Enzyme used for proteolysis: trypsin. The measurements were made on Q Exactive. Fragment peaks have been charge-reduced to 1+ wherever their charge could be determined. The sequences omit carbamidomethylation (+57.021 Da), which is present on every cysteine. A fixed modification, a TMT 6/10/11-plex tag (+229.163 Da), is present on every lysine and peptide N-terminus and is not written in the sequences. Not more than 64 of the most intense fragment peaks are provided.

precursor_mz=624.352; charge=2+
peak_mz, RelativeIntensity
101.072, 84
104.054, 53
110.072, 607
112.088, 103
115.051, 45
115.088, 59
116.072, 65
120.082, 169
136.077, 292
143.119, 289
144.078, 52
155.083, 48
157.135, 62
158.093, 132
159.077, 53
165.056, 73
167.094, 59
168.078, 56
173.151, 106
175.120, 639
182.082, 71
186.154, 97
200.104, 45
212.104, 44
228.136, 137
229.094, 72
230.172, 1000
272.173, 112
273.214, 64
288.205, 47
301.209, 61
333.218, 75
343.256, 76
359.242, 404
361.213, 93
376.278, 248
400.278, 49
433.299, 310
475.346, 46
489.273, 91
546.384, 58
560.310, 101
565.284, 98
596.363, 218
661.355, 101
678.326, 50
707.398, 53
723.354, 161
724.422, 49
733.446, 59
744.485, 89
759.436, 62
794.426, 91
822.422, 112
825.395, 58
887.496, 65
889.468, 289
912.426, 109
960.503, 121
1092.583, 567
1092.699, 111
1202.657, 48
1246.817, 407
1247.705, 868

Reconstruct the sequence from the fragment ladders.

Precursor at m/z 624.352 and 2+, hence neutral mass 1246.689 Da.

y ions: C-terminus first, starting mass water plus a proton (19.018):
y1 175.120: +156.102 = R
y2 288.205: +113.085 = L/I
y3 359.242: +71.037 = A
y? 759.436: +400.194 = an open gap
y? 887.496: +128.060 = Q
Delta (MH+ - last y): 360.20 = M with the terminal +229.16

The b ladder begins at 1.007 (a proton) and is read from the N-terminus:
b1 361.213: +360.206 = M with the terminal +229.16
b2 489.273: +128.060 = Q
b3 560.310: +71.037 = A
b4 661.355: +101.045 = T
b6 889.468: +228.113 = possibly D + L/I, or E + V, or M + P
b7 960.503: +71.035 = A
Difference between MH+ less water and the last b ion: 269.18 = possibly L/I + R

These singly charged ions give only part of the sequence: MQAT[228.113]ALR. Read L as L or I.

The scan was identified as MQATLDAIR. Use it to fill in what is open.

LD weighs 228.111, for the gap of 228.113.
Whole peptide: calculated 1246.691 Da, measured 1246.689.

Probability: 0.99
Explained peaks:
- 175.120: y1
- 288.205: y2
- 359.242: y3
- 759.436: y7
- 887.496: y8
- 361.213: b1
- 489.273: b2
- 560.310: b3
- 661.355: b4
- 889.468: b6
- 960.503: b7
- 158.093: y1-NH3
- 333.218: a1
- 1247.705: precursor
- 101.072: immonium Q
- 104.054: immonium M
- 112.088: immonium R-NH3
- 230.172: cleaved tag